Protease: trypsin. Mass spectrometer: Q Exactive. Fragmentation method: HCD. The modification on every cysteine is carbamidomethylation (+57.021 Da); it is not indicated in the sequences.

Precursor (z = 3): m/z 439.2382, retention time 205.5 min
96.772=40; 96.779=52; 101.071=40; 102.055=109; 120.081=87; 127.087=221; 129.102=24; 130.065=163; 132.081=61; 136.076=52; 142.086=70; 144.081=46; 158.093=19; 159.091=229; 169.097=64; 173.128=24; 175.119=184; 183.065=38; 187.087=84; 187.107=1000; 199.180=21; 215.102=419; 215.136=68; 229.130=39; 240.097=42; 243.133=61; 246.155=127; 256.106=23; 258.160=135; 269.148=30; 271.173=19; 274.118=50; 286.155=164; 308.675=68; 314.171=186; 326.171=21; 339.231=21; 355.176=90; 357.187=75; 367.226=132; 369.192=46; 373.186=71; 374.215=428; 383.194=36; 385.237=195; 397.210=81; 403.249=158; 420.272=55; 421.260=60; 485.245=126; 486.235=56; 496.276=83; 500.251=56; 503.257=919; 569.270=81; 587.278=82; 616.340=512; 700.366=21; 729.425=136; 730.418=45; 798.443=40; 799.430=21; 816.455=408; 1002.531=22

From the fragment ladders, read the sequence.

Precursor at m/z 439.2382 and 3+, hence neutral mass 1314.693 Da.

Stepping through the y ions from the C-terminus, beginning from water plus a proton (19.018):
y1 175.119: +156.101 = R
y2 246.155: +71.036 = A
y3 374.215: +128.060 = Q
y4 503.257: +129.042 = E
y5 616.340: +113.083 = L/I
y6 729.425: +113.085 = L/I
y7 816.455: +87.030 = S
y8 1002.531: +186.076 = W
Gap between the last y ion and the whole peptide (MH+): 313.17 = an open gap

The b series is read from the N-terminus and starts from a proton (1.007):
b2 215.102: +214.095 = tentatively D + V, order unknown
b3 314.171: +99.069 = V
b4 500.251: +186.080 = W
b5 587.278: +87.027 = S
b6 700.366: +113.088 = L/I

From these steps alone: [214.095]VWSLLEQAR. Leu and Ile weigh the same, so both are written L.

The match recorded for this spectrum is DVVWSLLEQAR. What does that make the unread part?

DV accounts for the 214.095 gap (calc. 214.095).
Whole peptide: calculated 1314.693 Da, measured 1314.693.

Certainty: 0.99
Peak identities: 187.107 = a2, 503.257 = y4, 616.340 = y5, 374.215 = y3, 215.102 = b2, 816.455 = y7, 159.091 = imm(W), 314.171 = b3, 175.119 = y1, 286.155 = int VW, 729.425 = y6, 258.160 = int VW-CO, 246.155 = y2, 485.245 = y4-H2O, 102.055 = imm(E), 355.176 = int VWS-H2O, 587.278 = b5, 569.270 = b5-H2O, 357.187 = y3-NH3, 373.186 = int VWS, 308.675 = y5^2+, 243.133 = int LE, 486.235 = y4-NH3, 500.251 = b4, 274.118 = int WS, 798.443 = y7-H2O, 101.071 = imm(Q), 229.130 = y2-NH3, 256.106 = int WS-H2O, 1002.531 = y8, 799.430 = y7-NH3, 700.366 = b6, 158.093 = y1-NH3